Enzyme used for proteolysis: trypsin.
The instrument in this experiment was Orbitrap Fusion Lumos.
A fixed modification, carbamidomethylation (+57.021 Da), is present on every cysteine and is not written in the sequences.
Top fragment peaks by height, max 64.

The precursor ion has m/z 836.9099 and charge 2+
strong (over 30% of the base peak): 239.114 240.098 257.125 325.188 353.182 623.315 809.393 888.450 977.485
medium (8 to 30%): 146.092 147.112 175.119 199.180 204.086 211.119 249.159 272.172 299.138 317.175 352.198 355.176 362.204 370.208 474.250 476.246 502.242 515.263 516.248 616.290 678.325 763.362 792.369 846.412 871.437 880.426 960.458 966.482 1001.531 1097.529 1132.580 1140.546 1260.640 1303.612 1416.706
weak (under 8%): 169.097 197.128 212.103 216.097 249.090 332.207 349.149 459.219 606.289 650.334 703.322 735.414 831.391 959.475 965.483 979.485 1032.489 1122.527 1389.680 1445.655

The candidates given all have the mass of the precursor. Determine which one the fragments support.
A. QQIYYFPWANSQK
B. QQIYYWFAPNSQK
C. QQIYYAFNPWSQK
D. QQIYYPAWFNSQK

The answer is D.

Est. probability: 99%
Explained peaks:
- y1, 147.11
- int(PA), 169.10
- int(SQ), 216.10
- b2-H2O, 239.11
- b2-NH3, 240.10
- b2, 257.13
- int(FNS), 349.15
- b3-H2O, 352.20
- b3-NH3, 353.18
- int(PAW), 355.18
- y3, 362.20
- b3, 370.21
- y4-NH3, 459.22
- y4, 476.25
- int(PAWF), 502.24
- b4-H2O, 515.26
- b4-NH3, 516.25
- y5-NH3, 606.29
- int(PAWFN), 616.29
- y5, 623.32
- b5-H2O, 678.33
- int(PAWFNS), 703.32
- y6-NH3, 792.37
- y6, 809.39
- b7-H2O, 846.41
- y7, 880.43
- y8-H2O, 959.48
- y8-NH3, 960.46
- y8, 977.49
- b8-H2O, 1032.49
- y9-H2O, 1122.53
- y9, 1140.55
- y10, 1303.61
- y11, 1416.71